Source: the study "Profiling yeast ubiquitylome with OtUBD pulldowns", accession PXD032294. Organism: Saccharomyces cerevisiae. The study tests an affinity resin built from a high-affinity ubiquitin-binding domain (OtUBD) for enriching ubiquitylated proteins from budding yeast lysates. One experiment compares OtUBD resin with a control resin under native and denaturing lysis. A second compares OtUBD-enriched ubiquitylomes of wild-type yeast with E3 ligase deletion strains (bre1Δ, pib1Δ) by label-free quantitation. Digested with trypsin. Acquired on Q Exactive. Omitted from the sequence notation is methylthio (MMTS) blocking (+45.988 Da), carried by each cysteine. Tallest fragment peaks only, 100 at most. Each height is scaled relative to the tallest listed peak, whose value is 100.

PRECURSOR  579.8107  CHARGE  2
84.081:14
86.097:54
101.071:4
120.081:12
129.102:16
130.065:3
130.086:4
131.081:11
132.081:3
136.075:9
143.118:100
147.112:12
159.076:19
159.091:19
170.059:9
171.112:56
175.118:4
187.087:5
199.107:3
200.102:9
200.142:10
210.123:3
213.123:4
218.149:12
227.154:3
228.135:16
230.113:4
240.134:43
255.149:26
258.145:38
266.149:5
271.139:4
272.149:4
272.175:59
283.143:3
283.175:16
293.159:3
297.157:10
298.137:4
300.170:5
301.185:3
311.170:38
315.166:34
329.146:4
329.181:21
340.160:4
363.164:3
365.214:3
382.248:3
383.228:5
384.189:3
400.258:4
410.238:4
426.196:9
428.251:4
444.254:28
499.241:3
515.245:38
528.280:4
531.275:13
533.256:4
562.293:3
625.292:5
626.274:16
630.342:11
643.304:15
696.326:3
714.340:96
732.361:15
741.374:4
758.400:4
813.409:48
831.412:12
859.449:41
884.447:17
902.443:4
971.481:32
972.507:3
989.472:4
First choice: WITQVSPEAK - 0.99
Mods: none
Molecular formula: C53H83N13O16
Precursor mass error: -1.1 ppm
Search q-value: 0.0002
Observed mass: 1157.607 Da
Annotated peaks:
84.081,K-NH3 immonium
86.097,L/I immonium
101.071,Q immonium
129.102,y1-H2O
130.086,y1-NH3
147.112,y1
159.091,W immonium
218.149,y2
272.175,a2
297.157,internal QVS-H2O
298.137,internal PEA
300.170,b2
315.166,internal QVS
329.181,y3-H2O
531.275,y5
630.342,y6
741.374,y7-NH3
758.400,y7
859.449,y8